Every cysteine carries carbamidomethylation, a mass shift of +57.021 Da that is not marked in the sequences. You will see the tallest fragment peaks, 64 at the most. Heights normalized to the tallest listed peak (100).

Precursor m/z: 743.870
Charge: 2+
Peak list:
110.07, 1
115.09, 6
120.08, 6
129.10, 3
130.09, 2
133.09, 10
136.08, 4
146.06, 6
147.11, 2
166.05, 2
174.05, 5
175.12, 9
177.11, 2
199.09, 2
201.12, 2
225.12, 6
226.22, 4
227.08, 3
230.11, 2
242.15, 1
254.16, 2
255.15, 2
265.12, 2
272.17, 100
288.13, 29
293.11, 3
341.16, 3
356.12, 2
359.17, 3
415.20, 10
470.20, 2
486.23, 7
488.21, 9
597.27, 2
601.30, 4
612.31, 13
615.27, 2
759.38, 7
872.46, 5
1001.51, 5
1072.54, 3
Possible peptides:
- VPW[Dioxidation]AELFPGADPR (prob. 85%)
Calculated monoisotopic mass: 1485.7252 Da
Matched intensity: 59%
Bond coverage: 7 of 12
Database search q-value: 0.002
Precursor neutral mass: 1485.725 Da
Residues the ladder does not order: V1-W3, P8-D11
Ion assignments: 120.08 (imm(F)) | 175.12 (y1+) | 254.16 (y2-H2O+) | 255.15 (y2-NH3+) | 272.17 (y2+) | 415.20 (b3+) | 486.23 (b4+) | 597.27 (b5-H2O+) | 612.31 (y6+) | 615.27 (b5+) | 759.38 (y7+) | 872.46 (y8+) | 1001.51 (y9+) | 1072.54 (y10+)

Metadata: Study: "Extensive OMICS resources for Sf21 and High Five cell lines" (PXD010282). Organisms in this study: Spodoptera frugiperda and Trichoplusia ni. Recorded for this sample: strain: Sf21; material: cells; extract: tryptic peptides, high pH reversed-phase prefractionated; method: MaxQuant Andromeda peak list, HCD FTMS. Proteins were digested with trypsin. Charge deconvolution was applied to those fragments whose charge was readable.